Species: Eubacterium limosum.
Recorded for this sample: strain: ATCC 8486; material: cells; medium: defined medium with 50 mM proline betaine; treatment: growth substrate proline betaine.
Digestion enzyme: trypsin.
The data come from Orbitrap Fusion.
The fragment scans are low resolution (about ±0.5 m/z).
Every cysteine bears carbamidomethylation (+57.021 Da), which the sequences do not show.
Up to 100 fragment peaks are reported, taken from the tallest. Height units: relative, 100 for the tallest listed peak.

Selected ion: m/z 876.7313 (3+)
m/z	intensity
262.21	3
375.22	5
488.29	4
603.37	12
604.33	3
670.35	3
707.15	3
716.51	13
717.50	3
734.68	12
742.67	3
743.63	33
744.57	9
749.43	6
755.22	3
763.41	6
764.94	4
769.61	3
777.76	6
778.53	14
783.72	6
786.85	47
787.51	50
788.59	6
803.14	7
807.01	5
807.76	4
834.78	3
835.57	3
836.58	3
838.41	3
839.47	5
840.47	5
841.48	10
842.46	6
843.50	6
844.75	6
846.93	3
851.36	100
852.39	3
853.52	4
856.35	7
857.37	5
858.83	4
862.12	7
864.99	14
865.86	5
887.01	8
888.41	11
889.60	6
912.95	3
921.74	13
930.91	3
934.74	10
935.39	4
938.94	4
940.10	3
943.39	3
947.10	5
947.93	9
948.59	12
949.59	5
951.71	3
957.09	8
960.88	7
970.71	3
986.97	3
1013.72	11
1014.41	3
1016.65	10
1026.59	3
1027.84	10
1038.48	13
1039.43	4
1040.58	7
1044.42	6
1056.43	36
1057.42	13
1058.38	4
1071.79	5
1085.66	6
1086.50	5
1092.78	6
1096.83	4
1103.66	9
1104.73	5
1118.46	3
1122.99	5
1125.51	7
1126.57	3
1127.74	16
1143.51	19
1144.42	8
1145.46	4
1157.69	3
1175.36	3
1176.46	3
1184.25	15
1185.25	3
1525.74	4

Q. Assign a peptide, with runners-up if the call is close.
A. DSGCECFSLSPDGLSQTALDILDK
Match confidence: confident

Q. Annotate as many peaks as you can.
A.
y2 +DK	262.21
y3 +L	375.22
y4 +I	488.29
y5 +D	603.37
y6 +L	716.51
y7 +A	787.51
y8 +T	888.41
y9 +Q	1016.65
y10 +S	1103.66
y14++	743.63
y15++ +S	786.85
y17++ +SL	887.01
y19++ +CF	1040.58
b7	856.35
b8 +S	943.39
b9 +L	1056.43
b10 +S	1143.51
b14	1525.74
b14++	763.41
b15++ +S	807.01
b17++ +QT	921.74
b18++ +A	957.09
b19++ +L	1013.72
b21++ +DI	1127.74
b22++ +L	1184.25
y10-H2O	1085.66
y14-H2O++	734.68
b9-H2O	1038.48
b18-H2O++	947.93
y5 iso1	604.33
y6 iso1	717.50
y7 iso1	788.59
y8 iso1	889.60
b9-H2O iso1	1039.43
b9 iso1	1057.42
y10-H2O iso1	1086.50
y10 iso1	1104.73
b10 iso1	1144.42

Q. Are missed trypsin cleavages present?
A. No.

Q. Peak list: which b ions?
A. b7, b8, b9, b10, b14, b15, b17, b18, b19, b21 and b22.

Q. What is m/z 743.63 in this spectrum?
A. m/z 743.63 is y14++: the last 14 residues (PDGLSQTALDILDK), charge 2+.